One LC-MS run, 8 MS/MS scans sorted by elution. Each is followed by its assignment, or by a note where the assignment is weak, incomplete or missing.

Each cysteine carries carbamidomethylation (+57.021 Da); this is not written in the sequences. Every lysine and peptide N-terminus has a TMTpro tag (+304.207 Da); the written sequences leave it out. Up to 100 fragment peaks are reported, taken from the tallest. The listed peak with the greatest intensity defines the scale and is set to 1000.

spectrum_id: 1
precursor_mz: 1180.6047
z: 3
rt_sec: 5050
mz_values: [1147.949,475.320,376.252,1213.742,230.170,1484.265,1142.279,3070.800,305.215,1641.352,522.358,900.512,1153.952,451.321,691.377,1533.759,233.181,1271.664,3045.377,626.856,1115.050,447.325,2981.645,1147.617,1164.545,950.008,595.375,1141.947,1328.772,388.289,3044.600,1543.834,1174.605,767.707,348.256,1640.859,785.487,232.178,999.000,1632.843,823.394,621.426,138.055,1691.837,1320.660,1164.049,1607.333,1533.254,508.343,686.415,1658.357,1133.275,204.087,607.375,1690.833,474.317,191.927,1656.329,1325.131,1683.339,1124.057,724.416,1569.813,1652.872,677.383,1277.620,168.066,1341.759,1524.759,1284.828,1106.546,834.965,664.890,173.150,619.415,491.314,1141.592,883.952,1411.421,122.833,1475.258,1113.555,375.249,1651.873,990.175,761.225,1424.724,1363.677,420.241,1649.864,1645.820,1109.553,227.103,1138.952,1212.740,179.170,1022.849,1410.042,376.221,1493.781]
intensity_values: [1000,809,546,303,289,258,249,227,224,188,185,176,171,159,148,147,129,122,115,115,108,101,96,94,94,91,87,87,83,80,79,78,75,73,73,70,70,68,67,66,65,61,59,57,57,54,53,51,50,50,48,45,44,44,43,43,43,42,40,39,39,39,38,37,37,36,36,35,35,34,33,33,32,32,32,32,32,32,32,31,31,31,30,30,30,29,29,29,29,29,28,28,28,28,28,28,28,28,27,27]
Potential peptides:
1) AVPNVDAGSIISDTERS[Phospho]DDGKESGK, secure
Theoretical neutral mass: 3538.7974 Da; Share of listed intensity explained: 54%; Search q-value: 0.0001
Assignments:
451.32 y1
508.34 y2
595.38 y3
724.42 y4
1213.74 y6
607.38 y6++
1328.77 y7
664.89 y7++
883.95 y10++
999.00 y12++
1320.66 y19++
1533.25 y23++
376.25 b1
475.32 b2
686.42 b4
785.49 b5
900.51 b6
1543.83 b13
1164.05 b19++
491.31 y2-NH3
834.97 y10-H3PO4++
950.01 y12-H3PO4++
1271.66 y19-H3PO4++
1484.27 y23-H3PO4++
1115.05 b19-H3PO4++
348.26 a1
447.33 a2
1147.95 parent-H3PO4+++
1174.61 parent-H2O+++
305.22 whole tag
1164.55 b19++ 13C
1533.76 y23++ 13C

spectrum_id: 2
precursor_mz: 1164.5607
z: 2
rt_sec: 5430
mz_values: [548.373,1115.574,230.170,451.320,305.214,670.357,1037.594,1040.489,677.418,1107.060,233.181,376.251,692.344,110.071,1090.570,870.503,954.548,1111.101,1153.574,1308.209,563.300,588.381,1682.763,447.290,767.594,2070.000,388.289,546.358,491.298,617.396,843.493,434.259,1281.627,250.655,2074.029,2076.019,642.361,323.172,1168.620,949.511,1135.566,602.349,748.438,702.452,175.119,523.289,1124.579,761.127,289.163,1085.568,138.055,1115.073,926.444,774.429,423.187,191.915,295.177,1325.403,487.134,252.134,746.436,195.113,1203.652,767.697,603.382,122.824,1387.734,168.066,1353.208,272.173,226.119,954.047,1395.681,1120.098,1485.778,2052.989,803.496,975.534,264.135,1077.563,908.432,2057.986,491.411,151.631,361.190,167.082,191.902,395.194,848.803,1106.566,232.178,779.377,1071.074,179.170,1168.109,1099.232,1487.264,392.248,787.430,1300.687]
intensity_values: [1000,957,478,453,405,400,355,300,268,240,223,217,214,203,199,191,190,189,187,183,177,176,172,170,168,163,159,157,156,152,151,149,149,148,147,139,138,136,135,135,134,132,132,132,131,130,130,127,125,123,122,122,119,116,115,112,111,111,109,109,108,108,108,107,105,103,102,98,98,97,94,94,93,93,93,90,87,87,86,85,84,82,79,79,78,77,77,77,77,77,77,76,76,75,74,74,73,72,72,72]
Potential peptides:
1) EEESFNIQNSMS[Phospho]PK, secure
Theoretical neutral mass: 2327.1002 Da; Share of listed intensity explained: 33%
Assignments:
451.32 y1
548.37 y2
434.26 b1
563.30 b2
692.34 b3
779.38 b4
926.44 b5
1040.49 b6
1153.57 b7
1281.63 b8
1395.68 b9
617.40 y3-H3PO4
748.44 y4-H3PO4
949.51 y6-H3PO4
1077.56 y7-H3PO4
908.43 b5-H2O
1135.57 b7-H2O
1682.76 b12-H3PO4
1115.57 parent-H3PO4++
305.21 whole tag

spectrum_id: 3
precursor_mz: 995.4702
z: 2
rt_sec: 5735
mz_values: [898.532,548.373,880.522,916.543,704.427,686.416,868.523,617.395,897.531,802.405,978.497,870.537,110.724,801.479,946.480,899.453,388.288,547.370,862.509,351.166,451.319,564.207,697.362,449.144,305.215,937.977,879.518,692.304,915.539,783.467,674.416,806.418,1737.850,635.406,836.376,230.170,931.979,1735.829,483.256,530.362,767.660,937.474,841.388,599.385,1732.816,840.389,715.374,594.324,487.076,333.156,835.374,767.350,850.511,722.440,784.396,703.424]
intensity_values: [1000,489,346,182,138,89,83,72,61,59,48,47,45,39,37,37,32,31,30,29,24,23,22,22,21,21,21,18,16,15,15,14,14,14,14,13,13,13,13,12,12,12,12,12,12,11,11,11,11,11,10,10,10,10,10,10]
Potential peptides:
1) STMLAYDAS[Phospho]SIQYR, outside chance
2) STMLAYDASS[Phospho]IQYR, outside chance
3) STMLAY[Phospho]DASSIQYR, outside chance
Assignments under the best match:
806.42 y7-H3PO4
946.48 parent-H3PO4++
305.22 whole tag

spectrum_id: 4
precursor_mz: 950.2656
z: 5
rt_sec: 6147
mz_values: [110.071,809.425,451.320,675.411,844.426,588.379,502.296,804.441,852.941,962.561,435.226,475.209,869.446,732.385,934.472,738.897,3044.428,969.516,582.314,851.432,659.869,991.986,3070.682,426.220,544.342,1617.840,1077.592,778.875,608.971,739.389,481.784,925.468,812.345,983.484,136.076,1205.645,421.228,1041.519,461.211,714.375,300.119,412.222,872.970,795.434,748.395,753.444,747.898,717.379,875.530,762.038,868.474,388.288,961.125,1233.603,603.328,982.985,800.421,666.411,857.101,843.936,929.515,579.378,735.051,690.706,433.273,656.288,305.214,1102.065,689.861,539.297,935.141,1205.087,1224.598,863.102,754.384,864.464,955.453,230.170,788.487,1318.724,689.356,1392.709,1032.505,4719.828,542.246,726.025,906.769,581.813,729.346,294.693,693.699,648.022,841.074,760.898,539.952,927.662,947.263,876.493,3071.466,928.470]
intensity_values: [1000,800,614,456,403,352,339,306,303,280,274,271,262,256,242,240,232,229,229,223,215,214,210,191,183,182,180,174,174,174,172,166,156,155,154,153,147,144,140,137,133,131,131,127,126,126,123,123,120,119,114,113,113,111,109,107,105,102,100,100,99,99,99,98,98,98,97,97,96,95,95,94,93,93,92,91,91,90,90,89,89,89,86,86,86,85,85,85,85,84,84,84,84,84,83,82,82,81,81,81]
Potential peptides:
1) QS[Phospho]PDHPTLGASVLHITENGPTEVDYSPSDIQDSSLSHK, probable
Theoretical neutral mass: 4746.2947 Da; Share of listed intensity explained: 63%
Assignments:
451.32 y1
588.38 y2
294.69 y2++
675.41 y3
875.53 y5
962.56 y6
481.78 y6++
1077.59 y7
539.30 y7++
1205.65 y8
603.33 y8++
1318.72 y9
659.87 y9++
717.38 y10++
760.90 y11++
1617.84 y12
809.43 y12++
539.95 y12+++
852.94 y13++
934.47 y14++
991.99 y15++
1041.52 y16++
1205.09 y19++
1233.60 y20++
433.27 b1
812.35 b4
475.21 b5++
844.43 b13++
608.97 b14+++
800.42 y12-H2O++
843.94 y13-H2O++
925.47 y14-H2O++
982.99 y15-H2O++
1032.51 y16-H2O++
1224.60 y20-H2O++
502.30 b2-H3PO4
714.38 b4-H3PO4
851.43 b5-H3PO4
426.22 b5-H3PO4++
581.81 b8-H3PO4++
689.36 b11-H3PO4++
729.35 b11-H2O++
738.90 b12-H3PO4++
778.88 b12-H2O++
795.43 b13-H3PO4++
300.12 PSD internal
542.25 PTEVD internal
656.29 PSDIQD internal
110.07 imm. H
136.08 imm. Y
305.21 whole tag
689.86 b11-H3PO4++ 13C
983.48 y15-H2O++ 13C

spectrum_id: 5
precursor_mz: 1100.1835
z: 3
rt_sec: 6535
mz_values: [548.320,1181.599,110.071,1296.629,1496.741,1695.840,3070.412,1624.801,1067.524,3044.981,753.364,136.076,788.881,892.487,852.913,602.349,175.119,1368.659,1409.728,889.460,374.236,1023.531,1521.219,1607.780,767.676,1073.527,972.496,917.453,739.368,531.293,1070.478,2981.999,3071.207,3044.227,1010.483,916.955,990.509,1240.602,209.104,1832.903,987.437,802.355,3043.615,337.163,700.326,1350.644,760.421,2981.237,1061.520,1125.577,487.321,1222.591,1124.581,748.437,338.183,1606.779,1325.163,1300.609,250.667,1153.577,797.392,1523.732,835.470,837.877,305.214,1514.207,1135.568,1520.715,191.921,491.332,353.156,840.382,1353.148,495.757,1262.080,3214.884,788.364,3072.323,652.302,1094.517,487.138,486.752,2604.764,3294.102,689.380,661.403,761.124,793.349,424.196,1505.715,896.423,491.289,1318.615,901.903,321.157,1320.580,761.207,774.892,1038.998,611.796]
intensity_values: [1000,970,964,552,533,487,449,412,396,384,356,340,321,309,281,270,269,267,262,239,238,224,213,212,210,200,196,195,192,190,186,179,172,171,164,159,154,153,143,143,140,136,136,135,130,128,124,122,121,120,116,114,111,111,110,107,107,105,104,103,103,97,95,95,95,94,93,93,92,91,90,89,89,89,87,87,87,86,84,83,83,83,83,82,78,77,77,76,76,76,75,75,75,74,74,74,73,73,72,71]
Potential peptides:
1) S[Phospho]LDSAETYSQHAQSLDGTMGSSIPLYR, secure
Theoretical neutral mass: 3297.5185 Da; Share of listed intensity explained: 68%; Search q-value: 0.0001
Assignments:
175.12 y1
338.18 y2
548.32 y4
661.40 y5
748.44 y6
835.47 y7
892.49 y8
1023.53 y9
1124.58 y10
1181.60 y11
1296.63 y12
1496.74 y14
1624.80 y15
1695.84 y16
1832.90 y17
916.96 y17++
700.33 b3
987.44 b6
802.36 b11++
837.88 b12++
901.90 b13++
321.16 y2-NH3
531.29 y4-NH3
1607.78 y15-NH3
487.32 b2-H3PO4
602.35 b3-H3PO4
689.38 b4-H3PO4
760.42 b5-H3PO4
840.38 b5-H2O
889.46 b6-H3PO4
990.51 b7-H3PO4
1070.48 b7-H2O
1153.58 b8-H3PO4
1240.60 b9-H3PO4
1320.58 b9-H2O
1368.66 b10-H3PO4
1505.72 b11-H3PO4
753.36 b11-H3PO4++
793.35 b11-H2O++
788.88 b12-H3PO4++
852.91 b13-H3PO4++
896.42 b14-H3PO4++
1010.48 b16-H3PO4++
1039.00 b17-H3PO4++
1067.52 parent-H3PO4+++
1094.52 parent-NH3+++
209.10 HA internal
337.16 QHA internal
353.16 SQH internal
424.20 SQHA internal
110.07 imm. H
136.08 imm. Y
305.21 whole tag
917.45 y17++ 13C
1125.58 y10 13C

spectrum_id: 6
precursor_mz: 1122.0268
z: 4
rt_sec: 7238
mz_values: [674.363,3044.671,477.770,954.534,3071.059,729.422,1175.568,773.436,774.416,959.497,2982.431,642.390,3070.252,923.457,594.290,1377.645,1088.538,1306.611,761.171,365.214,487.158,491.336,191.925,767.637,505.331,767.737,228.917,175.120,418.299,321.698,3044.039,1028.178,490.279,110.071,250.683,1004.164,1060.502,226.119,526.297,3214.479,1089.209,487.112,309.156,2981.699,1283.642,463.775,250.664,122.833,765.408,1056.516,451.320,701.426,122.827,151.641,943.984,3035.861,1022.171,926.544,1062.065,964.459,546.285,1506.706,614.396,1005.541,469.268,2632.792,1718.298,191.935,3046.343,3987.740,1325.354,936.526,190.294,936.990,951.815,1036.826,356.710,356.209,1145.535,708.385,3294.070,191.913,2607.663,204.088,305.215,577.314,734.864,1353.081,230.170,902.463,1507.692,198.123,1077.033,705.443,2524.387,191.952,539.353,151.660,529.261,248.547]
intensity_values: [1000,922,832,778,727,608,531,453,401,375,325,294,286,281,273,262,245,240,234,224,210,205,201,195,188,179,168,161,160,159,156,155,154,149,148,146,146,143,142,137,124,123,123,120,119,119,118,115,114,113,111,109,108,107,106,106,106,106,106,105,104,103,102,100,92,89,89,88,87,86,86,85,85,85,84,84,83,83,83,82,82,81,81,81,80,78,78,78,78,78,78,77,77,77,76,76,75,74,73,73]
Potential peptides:
1) LSHSPQPPNLGDPVEHLS[Phospho]ETSGDSLEAMSEGEVPSPFAR, uncertain
2) LSHSPQPPNLGDPVEHLSETS[Phospho]GDSLEAMSEGEVPSPFAR, outside chance
3) LSHSPQPPNLGDPVEHLSET[Phospho]SGDSLEAMSEGEVPSPFAR, outside chance
4) LSHSPQPPNLGDPVEHLSETSGDS[Phospho]LEAMSEGEVPSPFAR, outside chance
Assignments under the best match:
175.12 y1
490.28 y4
577.31 y5
674.36 y6
773.44 y7
959.50 y9
1088.54 y10
1175.57 y11
1306.61 y12
1377.65 y13
418.30 b1
505.33 b2
642.39 b3
321.70 b3++
729.42 b4
365.21 b4++
954.53 b6
477.77 b6++
526.30 b7++
774.42 b12++
936.99 b15++
1062.07 b17++
708.39 b17+++
1036.83 b26+++
1060.50 b27+++
356.21 b4-H2O++
936.53 b6-H2O
765.41 b12-H2O++
1283.64 b22-H3PO4++
614.40 a3
701.43 a4
926.54 a6
198.12 PQ-CO internal
226.12 PQ internal
309.16 PPN internal
594.29 PPNLGD internal
110.07 imm. H
305.22 whole tag

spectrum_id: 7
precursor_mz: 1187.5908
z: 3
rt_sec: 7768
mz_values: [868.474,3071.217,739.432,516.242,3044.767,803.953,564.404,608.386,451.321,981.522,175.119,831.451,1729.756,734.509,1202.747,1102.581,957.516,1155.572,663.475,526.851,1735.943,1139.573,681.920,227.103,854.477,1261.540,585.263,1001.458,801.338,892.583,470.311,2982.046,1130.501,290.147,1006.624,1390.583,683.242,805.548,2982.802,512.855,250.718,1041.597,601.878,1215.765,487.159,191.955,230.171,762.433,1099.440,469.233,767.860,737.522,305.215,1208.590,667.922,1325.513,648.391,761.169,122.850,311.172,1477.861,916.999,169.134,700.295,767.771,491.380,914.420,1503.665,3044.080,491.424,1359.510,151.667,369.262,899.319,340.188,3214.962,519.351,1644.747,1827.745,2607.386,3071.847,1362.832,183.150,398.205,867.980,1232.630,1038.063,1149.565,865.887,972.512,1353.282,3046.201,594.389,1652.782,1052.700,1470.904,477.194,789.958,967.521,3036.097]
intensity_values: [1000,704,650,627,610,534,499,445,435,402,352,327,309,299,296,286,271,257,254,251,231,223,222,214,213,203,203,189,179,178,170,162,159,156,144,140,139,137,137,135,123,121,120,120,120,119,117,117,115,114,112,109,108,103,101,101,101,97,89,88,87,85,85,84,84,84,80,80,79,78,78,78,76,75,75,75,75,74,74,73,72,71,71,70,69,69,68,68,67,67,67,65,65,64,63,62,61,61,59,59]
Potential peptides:
1) TLENS[Phospho]PISSCDTSDAEGPLPVNSAAVLK, probable
Theoretical neutral mass: 3559.7614 Da; Share of listed intensity explained: 20%; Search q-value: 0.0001
Assignments:
451.32 y1
564.40 y2
663.48 y3
734.51 y4
805.55 y5
892.58 y6
1006.62 y7
1202.75 y9
601.88 y9++
519.35 b2
648.39 b3
762.43 b4
1139.57 b7
831.45 b5-H3PO4
1041.60 b7-H3PO4
1208.59 b8-H2O
305.22 whole tag

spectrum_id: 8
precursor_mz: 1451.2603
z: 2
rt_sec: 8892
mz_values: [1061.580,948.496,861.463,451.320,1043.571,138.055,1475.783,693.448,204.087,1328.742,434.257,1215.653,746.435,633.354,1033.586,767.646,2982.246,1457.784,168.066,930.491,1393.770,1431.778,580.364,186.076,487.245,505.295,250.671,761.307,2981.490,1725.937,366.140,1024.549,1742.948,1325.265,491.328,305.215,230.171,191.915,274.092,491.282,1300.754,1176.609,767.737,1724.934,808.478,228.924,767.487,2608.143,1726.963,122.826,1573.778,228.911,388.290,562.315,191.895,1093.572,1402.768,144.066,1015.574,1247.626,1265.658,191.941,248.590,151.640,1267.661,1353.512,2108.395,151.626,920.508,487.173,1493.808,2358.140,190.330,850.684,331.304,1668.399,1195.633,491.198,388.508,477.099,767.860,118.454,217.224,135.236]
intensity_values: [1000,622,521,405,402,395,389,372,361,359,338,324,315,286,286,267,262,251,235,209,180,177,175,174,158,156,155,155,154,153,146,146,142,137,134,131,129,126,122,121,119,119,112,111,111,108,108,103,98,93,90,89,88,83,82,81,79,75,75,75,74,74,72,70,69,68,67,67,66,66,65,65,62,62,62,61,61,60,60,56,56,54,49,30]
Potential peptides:
1) EAGALDSLPGIPLATS[Phospho]SEDLEK, probable
2) EAGALDSLPGIPLAT[Phospho]SSEDLEK, outside chance
Theoretical neutral mass: 2900.4917 Da; Share of listed intensity explained: 50%
Assignments under the best match:
451.32 y1
580.36 y2
693.45 y3
808.48 y4
1024.55 y6
1573.78 y11
434.26 b1
505.30 b2
562.32 b3
633.35 b4
746.44 b5
861.46 b6
948.50 b7
1061.58 b8
1215.65 b10
1328.74 b11
1093.57 y7-H3PO4
1265.66 y9-H3PO4
1475.78 y11-H3PO4
1742.95 y14-H3PO4
930.49 b7-H2O
1043.57 b8-H2O
1033.59 a8
305.22 whole tag

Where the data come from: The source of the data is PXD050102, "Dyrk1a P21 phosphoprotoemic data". Material from Mus musculus was analysed. Sample details: material: whole brain; time: postnatal day 21; extract: phosphopeptide immunoaffinity enrichment. Digestion: trypsin. MS instrument: Orbitrap Fusion | fragmentation: HCD.